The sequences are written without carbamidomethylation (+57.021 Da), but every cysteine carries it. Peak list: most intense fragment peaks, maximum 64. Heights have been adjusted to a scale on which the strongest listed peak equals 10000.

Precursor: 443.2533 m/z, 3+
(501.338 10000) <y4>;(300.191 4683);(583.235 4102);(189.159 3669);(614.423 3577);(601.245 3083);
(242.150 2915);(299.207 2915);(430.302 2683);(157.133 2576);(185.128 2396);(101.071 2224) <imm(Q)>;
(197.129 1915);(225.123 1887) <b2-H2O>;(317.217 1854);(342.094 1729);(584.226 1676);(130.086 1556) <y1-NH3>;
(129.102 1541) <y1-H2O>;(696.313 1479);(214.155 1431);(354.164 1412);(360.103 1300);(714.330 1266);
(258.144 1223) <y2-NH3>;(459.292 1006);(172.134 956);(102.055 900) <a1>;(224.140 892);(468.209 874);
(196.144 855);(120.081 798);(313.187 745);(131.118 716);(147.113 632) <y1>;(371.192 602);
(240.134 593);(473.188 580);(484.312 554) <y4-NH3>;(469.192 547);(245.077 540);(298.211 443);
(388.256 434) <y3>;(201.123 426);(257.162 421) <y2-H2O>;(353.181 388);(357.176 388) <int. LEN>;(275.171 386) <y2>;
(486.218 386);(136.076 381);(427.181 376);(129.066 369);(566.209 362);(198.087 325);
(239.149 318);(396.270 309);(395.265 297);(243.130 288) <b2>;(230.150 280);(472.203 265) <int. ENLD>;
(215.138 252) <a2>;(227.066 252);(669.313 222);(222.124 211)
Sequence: ELLENLDLLQK [weak, 50%] / ELLENDLLLQK [weak, 50%]

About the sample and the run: Species sampled: Danio rerio. Sample conditions: material: larval heads. Digestion enzyme: trypsin. Measurements were performed with Q Exactive as the instrument. The peak lists were processed by MaxQuant, which moves fragments of known charge to their 1+ m/z.